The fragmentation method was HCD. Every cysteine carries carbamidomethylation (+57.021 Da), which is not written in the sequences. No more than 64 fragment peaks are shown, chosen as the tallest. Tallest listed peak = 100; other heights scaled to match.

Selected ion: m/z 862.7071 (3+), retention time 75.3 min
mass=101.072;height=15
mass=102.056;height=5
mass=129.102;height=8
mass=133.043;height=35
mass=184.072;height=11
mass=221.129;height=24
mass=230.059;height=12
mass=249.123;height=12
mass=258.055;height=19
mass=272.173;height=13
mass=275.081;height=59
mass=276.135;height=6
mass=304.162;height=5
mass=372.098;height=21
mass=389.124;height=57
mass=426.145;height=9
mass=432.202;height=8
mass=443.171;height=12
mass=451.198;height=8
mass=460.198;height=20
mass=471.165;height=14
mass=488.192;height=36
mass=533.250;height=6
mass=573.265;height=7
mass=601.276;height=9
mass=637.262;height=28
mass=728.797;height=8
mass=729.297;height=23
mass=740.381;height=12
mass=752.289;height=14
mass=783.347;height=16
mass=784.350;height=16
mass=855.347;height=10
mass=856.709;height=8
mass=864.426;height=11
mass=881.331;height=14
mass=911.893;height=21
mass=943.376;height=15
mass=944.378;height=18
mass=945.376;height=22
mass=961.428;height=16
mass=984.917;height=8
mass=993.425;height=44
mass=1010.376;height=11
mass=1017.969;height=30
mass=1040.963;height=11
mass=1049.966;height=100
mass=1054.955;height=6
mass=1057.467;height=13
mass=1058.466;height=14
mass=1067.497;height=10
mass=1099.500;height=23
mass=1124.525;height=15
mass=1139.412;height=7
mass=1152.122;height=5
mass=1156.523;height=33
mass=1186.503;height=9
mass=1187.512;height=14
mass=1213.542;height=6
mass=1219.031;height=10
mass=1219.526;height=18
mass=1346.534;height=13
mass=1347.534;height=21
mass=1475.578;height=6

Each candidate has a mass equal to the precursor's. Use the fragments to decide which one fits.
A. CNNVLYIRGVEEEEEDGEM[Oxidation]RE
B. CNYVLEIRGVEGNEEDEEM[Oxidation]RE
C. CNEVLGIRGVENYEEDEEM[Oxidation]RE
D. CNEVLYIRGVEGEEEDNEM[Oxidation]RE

A, that is, CNNVLYIRGVEEEEEDGEM[Oxidation]RE. b and y ions matched: 18 for A, 5 for B, 5 for C and 5 for D.

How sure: 99%
Identified fragments: 304.162 y(2), 451.198 y(3), 637.262 y(5), 752.289 y(6), 881.331 y(7), 1010.376 y(8), 1139.412 y(9), 855.347 y(14)++, 911.893 y(15)++, 993.425 y(16)++, 1049.966 y(17)++, 1099.500 y(18)++, 1156.523 y(19)++, 1213.542 y(20)++, 275.081 b(2), 389.124 b(3), 488.192 b(4), 601.276 b(5), 573.265 y(5)-CH4SO, 961.428 y(16)-CH4SO++, 984.917 y(16)-NH3++, 1017.969 y(17)-CH4SO++, 1040.963 y(17)-H2O++, 1067.497 y(18)-CH4SO++, 1124.525 y(19)-CH4SO++, 258.055 b(2)-NH3, 372.098 b(3)-NH3, 471.165 b(4)-NH3, 133.043 a(1), 460.198 a(4), 856.709 precursor-H2O+++, 102.056 E immonium